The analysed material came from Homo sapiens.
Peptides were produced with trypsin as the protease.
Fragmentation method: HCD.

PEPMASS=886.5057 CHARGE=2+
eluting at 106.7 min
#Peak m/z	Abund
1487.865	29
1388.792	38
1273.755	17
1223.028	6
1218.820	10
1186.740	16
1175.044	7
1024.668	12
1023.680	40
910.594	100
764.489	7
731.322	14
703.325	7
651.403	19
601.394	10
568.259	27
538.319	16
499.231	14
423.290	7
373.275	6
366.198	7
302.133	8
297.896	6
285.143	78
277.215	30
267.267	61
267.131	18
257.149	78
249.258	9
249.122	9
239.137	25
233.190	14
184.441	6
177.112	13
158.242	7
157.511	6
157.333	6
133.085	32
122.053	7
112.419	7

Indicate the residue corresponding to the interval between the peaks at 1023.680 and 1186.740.
The two peaks differ by 163.060; this matches tyrosine (Y), residue mass 163.063.

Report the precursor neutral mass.
From (m/z − 1.00728) × 2 we get 1770.997 Da.

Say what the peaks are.
  257.149 a2
  267.131 b2-H2O
  285.143 b2
  302.133 int VDS
  366.198 b3-H2O
  373.275 y3
  499.231 b4
  538.319 int PVILD
  568.259 b5-H2O
  601.394 y5
  651.403 int PVILDI
  731.322 b6-H2O
  910.594 y8
  1023.680 y9
  1186.740 y10
  1273.755 y11
  1388.792 y12
  1487.865 y13

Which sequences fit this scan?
{"[+42.0106]-EIVDSYLPVILDIIK": "99%"}

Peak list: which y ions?
y3, y5, y8, y9, y10, y11, y12 and y13.

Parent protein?
Prosaposin (PSAP, P07602), residues 108 to 122.

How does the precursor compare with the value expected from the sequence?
-2.9 ppm, based on a calculated m/z of 886.5082.

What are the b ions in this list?
b2 and b4.